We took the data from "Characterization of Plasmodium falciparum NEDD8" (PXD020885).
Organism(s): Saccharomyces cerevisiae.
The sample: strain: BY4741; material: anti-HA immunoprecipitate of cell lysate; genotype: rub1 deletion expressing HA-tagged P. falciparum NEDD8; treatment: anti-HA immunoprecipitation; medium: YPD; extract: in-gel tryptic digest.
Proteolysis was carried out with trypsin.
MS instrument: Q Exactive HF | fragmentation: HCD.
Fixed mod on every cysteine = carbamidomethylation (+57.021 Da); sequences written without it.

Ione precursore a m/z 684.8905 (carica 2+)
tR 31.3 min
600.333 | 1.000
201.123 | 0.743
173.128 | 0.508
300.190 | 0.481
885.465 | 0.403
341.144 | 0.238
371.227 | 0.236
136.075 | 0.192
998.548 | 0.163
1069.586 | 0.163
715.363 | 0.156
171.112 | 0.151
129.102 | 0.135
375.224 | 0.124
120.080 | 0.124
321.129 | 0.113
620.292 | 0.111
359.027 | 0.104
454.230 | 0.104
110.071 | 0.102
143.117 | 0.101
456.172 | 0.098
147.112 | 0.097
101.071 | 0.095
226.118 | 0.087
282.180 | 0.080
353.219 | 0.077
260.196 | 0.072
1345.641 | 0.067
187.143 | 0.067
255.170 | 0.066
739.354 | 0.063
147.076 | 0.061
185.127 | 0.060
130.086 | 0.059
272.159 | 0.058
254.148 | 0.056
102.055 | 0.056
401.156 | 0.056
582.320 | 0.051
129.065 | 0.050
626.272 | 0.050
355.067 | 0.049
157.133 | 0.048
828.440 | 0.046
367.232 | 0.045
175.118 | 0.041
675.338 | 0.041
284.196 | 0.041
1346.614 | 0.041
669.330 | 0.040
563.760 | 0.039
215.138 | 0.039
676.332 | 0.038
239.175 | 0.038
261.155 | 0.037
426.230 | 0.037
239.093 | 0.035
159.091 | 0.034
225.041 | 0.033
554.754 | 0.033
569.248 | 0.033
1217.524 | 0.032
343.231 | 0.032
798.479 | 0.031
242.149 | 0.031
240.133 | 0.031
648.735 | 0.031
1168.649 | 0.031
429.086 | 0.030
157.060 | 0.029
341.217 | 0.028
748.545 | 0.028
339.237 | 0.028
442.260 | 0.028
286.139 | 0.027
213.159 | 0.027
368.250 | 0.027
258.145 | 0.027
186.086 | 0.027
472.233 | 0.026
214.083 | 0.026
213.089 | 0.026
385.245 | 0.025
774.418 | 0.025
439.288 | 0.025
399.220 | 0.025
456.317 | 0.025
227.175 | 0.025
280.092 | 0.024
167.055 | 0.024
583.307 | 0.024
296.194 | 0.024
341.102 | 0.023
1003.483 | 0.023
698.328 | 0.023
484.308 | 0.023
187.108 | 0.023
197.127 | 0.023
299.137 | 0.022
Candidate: SLVALGIDPQDLK, 99%
PTMs: none; Calculated monoisotopic mass: 1367.7660 Da; Error: +0.3 ppm; Intensity explained: 68%; Bond coverage: 10 of 12; Source protein: Cell division control protein 53 (CDC53, Q12018); Position in protein: 201-213; Observed mass: 1367.766 Da; Stretches of unproven order: S1-L2, P9-Q10
Fragment annotation: 147.112 = y1 +K | 260.196 = y2 +L | 375.224 = y3 +D | 600.333 = y5 +PQ | 715.363 = y6 +D | 828.440 = y7 +I | 885.465 = y8 +G | 998.548 = y9 +L | 1069.586 = y10 +A | 1168.649 = y11 +V | 201.123 = b2 +SL | 300.190 = b3 +V | 371.227 = b4 +A | 484.308 = b5 +L | 129.102 = y1-18 | 130.086 = y1-17 | 582.320 = y5-18 | 583.307 = y5-17 | 698.328 = y6-17 | 282.180 = b3-18 | 353.219 = b4-18 | 173.128 = a2 | 343.231 = a4 | 456.317 = a5 | 143.117 = internal VA-28 | 157.133 = internal AL-28 | 171.112 = internal VA | 185.127 = internal AL | 213.159 = internal LV | 226.118 = internal PQ | 242.149 = internal ALG | 284.196 = internal LVA | 286.139 = internal GID | 341.144 = internal DPQ | 341.217 = internal VALG | 399.220 = internal LGID | 454.230 = internal IDPQ | 456.172 = internal DPQD | 101.071 = Imm-Q